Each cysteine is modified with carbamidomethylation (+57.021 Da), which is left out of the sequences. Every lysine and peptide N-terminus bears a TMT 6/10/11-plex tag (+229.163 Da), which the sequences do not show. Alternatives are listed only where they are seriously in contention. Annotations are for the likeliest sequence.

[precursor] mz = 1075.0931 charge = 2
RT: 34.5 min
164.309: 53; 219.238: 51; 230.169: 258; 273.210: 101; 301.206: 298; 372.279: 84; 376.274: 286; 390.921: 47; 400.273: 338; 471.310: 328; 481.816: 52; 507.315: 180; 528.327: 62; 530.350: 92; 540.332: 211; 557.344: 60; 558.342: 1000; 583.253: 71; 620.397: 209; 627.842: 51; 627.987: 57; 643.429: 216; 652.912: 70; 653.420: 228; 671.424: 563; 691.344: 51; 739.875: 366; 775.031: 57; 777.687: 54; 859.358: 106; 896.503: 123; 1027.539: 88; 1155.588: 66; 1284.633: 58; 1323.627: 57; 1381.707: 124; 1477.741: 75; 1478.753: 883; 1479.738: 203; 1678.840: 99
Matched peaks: y1 (376.274), y2 (507.315), y3 (620.397), y5 (896.503), y6 (1027.539), y7 (1155.588), y8 (1284.633), y9 (1381.707), y9++ (691.344), y10 (1478.753), y10++ (739.875), y12 (1678.840), b1 (301.206), b2 (400.273), b3 (471.310), b4 (558.342), b5 (671.424), b4-H2O (540.332), b5-H2O (653.420), a1 (273.210), a2 (372.279), a4 (530.350), a5 (643.429), int. PPEQM (583.253), intact tag (230.169)
Sequences that fit:
#1 AVASLPPEQMFELMK (secure)
Molecular formula: C92[13C]8H163N19[15N]2O26S2; Error: -0.6 ppm; Bonds covered: 13 of 14; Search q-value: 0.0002; Taxon: Gallus gallus; Neutral mass: 2148.172 Da

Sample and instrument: The sample originates from Gallus gallus. The study examines how reticuloendotheliosis virus infection changes the proteome of the chicken bursa of Fabricius over time. Uninfected control chickens were compared with chickens 7, 14, 21 and 28 days after intraperitoneal infection, three chickens per group, using TMT labelling with all groups pooled in each multiplexed set. Sample conditions: strain: specific-pathogen-free chicken; material: bursa of Fabricius; fraction: 5. The proteins underwent trypsin digestion. Spectra from Q Exactive Plus, fragmentation method HCD.